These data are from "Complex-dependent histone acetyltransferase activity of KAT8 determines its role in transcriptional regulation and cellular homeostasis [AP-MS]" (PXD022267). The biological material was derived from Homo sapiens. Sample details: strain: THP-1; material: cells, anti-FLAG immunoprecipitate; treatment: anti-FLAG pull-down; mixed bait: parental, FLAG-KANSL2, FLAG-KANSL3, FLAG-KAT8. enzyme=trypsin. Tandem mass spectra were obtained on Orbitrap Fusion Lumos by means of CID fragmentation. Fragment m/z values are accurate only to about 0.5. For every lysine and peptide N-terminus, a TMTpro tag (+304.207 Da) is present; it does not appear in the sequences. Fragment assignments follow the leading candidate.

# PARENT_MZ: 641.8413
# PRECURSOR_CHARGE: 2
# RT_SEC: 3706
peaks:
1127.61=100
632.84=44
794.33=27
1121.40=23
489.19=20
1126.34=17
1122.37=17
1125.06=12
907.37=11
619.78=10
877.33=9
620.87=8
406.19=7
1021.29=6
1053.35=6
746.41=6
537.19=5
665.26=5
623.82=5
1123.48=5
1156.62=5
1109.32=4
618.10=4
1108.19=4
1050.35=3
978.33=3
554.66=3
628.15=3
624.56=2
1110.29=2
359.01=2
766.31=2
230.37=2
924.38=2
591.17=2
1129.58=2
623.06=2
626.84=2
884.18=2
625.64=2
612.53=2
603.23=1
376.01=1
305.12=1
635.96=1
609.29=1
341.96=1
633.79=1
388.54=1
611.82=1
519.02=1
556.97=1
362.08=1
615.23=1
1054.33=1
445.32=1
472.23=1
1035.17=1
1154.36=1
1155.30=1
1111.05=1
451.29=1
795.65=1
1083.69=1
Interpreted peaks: y3-NH3 359.01; b1 406.19; y4 489.19; b2 537.19; y5 618.10; prec-H2O++ 632.84; b3 665.26; y6 746.41; a4 766.31; b4 794.33; y7 877.33; b5 907.37; b6 1021.29
Candidates: {"TMQELNSR": 0.99}
Mods: only the fixed ones
Elemental formula: C46[13C]7H92N14[15N]2O18S
Monoisotopic mass: 1281.6672 Da
Error: +0.7 ppm
Bonds covered: 6 of 7
Neutral mass: 1281.668 Da
Cleavage: one end was not made by the enzyme
Order not fixed by the main ion series: S7-R8